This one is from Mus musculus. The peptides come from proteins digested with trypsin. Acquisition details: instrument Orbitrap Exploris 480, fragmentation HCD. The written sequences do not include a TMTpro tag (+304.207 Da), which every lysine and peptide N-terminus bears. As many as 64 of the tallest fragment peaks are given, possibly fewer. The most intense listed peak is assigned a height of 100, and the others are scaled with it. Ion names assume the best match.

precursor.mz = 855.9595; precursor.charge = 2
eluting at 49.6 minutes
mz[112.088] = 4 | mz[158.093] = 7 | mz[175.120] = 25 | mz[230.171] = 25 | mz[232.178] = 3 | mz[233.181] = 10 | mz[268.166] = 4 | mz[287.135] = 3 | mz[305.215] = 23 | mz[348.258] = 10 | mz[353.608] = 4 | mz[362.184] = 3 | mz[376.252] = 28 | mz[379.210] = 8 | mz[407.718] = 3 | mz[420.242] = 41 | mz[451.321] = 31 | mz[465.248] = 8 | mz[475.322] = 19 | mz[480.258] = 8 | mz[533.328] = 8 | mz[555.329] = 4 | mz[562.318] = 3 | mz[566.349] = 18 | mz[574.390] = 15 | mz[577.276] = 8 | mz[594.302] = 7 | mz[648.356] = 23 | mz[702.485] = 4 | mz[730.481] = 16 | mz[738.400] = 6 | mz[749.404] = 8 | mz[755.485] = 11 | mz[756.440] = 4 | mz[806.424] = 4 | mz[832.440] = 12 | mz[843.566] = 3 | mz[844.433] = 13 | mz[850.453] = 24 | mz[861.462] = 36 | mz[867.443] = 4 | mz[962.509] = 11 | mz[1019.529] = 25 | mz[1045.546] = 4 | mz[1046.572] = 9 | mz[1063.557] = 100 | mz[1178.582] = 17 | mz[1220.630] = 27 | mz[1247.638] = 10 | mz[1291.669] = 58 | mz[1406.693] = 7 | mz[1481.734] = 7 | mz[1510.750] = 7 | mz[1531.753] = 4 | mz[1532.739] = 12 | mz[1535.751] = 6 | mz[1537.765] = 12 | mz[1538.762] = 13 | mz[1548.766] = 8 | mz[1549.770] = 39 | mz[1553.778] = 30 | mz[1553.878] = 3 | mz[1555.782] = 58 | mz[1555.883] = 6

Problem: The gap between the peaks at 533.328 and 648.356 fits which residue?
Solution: Peak-to-peak difference 115.028; matches aspartate (D), residue mass 115.027.

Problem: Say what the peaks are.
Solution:
y1 +R: 175.120
y3 +FG: 379.210
y4 +T: 480.258
y5 +N: 594.302
y8 +PVA: 861.462
y9 +T: 962.509
y10 +T: 1063.557
y11 +D: 1178.582
y12 +I: 1291.669
b1 +D: 420.242
b2 +I: 533.328
b3 +D: 648.356
b4 +T: 749.404
b5 +T: 850.453
b7 +PV: 1046.572
y1-17: 158.093
y3-17: 362.184
y5-17: 577.276
y8-17: 844.433
y10-18: 1045.546
b5-18: 832.440
int. PVA: 268.166
int. ANT: 287.135
imm. R-17: 112.088
whole tag: 305.215

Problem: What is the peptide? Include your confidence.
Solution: DIDTTPVANTFGR
How sure: almost certain, 99%
Also possible: -

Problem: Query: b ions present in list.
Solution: b1, b2, b3, b4, b5 and b7.

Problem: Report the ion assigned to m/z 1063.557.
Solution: The annotation at m/z 1063.557 is y10, which stands for the last 10 residues (TTPVANTFGR), charge 1+.

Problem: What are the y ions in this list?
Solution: y1, y3, y4, y5, y8, y9, y10, y11 and y12.

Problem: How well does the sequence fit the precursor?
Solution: Referenced to the computed m/z of 855.9527, the error is +7.9 ppm.